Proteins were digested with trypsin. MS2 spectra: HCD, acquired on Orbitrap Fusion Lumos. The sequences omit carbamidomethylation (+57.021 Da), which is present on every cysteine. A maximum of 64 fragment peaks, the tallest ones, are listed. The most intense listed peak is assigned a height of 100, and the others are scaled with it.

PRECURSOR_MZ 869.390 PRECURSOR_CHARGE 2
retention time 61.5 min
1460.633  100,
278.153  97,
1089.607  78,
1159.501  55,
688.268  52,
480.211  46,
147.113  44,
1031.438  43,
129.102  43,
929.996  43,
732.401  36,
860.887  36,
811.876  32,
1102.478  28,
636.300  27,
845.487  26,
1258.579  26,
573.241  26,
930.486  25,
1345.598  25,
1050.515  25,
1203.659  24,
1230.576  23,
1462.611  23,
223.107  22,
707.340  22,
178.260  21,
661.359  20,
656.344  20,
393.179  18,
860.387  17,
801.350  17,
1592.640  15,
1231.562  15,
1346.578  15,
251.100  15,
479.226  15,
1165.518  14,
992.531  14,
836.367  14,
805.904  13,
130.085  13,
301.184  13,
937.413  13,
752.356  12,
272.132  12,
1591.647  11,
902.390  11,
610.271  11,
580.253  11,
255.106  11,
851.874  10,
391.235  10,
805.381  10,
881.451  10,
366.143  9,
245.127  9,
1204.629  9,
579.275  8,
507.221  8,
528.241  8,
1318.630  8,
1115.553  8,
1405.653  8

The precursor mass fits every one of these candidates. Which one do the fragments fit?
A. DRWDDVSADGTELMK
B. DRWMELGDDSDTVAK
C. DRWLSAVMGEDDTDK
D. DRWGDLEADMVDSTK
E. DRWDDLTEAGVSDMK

E; DRWDDLTEAGVSDMK. The b and y ions that match come to 11 for A, 4 for B, 4 for C, 4 for D and 23 for E.

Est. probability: 99%
Fragment assignments:
- 147.113: y1+
- 278.153: y2+
- 393.179: y3+
- 480.211: y4+
- 579.275: y5+
- 636.300: y6+
- 707.340: y7+
- 937.413: y9+
- 1050.515: y10+
- 811.876: y14++
- 272.132: b2+
- 573.241: b4+
- 688.268: b5+
- 801.350: b6+
- 902.390: b7+
- 1031.438: b8+
- 1102.478: b9+
- 1159.501: b10+
- 580.253: b10++
- 1258.579: b11+
- 1345.598: b12+
- 1460.633: b13+
- 1591.647: b14+
- 129.102: y1-H2O+
- 130.085: y1-NH3+
- 255.106: b2-NH3+
- 507.221: b8-H2O++
- 1230.576: a11+
- 860.387: prec-H2O++
- 860.887: prec-NH3++
- 1592.640: b14+ isotope